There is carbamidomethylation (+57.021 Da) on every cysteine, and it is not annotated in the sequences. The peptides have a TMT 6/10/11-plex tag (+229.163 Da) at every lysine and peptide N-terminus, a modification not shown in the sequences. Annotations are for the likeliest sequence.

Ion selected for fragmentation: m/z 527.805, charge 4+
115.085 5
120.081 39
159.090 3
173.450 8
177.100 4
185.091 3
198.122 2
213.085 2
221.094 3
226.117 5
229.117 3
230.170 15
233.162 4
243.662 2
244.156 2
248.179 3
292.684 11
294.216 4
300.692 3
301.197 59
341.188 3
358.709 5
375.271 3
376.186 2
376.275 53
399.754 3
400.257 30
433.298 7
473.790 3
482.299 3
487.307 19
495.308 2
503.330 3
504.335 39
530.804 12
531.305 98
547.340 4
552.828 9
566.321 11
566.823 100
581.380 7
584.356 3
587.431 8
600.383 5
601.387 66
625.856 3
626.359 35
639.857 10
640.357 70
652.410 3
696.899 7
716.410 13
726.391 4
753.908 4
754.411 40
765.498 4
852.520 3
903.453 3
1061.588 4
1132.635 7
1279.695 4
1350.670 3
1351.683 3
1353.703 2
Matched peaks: 376.275 = y(1) +K | 504.335 = y(2) +Q | 601.387 = y(3) +P | 301.197 = y(3)^2+ | 716.410 = y(4) +D | 358.709 = y(4)^2+ | 587.431 = b(1) +K | 294.216 = b(1)^2+ | 400.257 = b(3)^2+ +PD | 473.790 = b(4)^2+ +F | 531.305 = b(5)^2+ +D | 1132.635 = b(6) +A | 566.823 = b(6)^2+ | 1279.695 = b(7) +F | 640.357 = b(7)^2+ | 696.899 = b(8)^2+ +I | 754.411 = b(9)^2+ +D | 487.307 = y(2)-NH3 | 244.156 = y(2)-NH3^2+ | 584.356 = y(3)-NH3 | 292.684 = y(3)-NH3^2+ | 185.091 = internal PD-CO | 198.122 = internal PQ-CO | 213.085 = internal PD | 226.117 = internal PQ | 229.117 = internal ID | 376.186 = internal FID | 120.081 = imm. F | 230.170 = tag ion
Call: KPDFDAFIDPQK
Posterior probability: 99%
Chemical formula: C90[13C]12H157N18[15N]3O26 | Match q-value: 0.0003 | Source protein: Phosphoribulokinase, chloroplastic (At1g32060, P25697) | Species: Arabidopsis thaliana | Residues the ladder does not order: P2-D3

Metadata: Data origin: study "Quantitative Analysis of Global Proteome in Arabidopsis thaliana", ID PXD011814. Sample: Arabidopsis thaliana. Sample details: material: seedling. The proteins underwent trypsin digestion. Which instrument and fragmentation? Q Exactive and HCD.